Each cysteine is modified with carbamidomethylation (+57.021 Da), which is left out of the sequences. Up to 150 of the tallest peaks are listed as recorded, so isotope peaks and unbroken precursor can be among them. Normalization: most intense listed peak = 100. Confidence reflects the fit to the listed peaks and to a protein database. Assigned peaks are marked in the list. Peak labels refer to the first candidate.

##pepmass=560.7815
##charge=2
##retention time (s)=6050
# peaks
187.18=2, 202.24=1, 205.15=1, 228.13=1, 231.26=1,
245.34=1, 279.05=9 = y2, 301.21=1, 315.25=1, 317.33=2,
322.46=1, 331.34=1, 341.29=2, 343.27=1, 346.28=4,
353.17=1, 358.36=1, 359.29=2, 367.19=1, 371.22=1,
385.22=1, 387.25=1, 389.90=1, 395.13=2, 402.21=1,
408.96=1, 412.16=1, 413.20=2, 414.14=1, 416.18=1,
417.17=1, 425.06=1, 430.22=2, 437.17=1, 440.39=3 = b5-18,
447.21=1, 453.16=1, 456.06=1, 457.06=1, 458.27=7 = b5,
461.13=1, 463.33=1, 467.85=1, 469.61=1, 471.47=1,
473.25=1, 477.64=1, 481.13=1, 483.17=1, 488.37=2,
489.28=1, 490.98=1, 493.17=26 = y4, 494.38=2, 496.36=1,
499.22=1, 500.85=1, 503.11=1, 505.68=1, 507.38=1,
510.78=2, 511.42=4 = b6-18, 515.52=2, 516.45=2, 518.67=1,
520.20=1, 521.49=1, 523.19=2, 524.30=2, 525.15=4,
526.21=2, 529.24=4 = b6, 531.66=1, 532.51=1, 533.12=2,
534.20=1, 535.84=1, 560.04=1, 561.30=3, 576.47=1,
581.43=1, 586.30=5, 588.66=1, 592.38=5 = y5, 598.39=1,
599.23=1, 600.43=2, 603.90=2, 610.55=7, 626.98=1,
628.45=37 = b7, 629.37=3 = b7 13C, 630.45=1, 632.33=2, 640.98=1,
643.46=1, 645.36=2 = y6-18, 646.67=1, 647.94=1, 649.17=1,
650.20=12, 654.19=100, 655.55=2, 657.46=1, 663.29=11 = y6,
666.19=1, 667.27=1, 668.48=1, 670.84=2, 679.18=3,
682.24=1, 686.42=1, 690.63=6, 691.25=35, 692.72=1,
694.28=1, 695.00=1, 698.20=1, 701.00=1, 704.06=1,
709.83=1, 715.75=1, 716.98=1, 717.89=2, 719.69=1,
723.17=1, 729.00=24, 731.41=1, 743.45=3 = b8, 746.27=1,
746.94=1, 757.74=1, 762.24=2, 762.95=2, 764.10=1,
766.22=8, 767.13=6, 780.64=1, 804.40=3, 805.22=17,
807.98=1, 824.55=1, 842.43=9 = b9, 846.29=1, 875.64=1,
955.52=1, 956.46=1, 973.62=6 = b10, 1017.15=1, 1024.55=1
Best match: SGTLVAVDVME
P(correct): 50%
Could also be: TGSLVAVDVME (50%)
Observed mass: 1119.548 Da

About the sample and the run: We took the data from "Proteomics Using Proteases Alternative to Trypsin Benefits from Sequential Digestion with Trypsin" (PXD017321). The analysed material came from Schizosaccharomyces pombe OY26. The sample: strain: oy26; material: whole cell lysate; extract: in-gel digest with GluC. Digestion protease: Glu-C. Tandem mass spectra were obtained on LTQ Orbitrap Elite by means of CID fragmentation. MS2 resolution: low (0.5 m/z tolerance).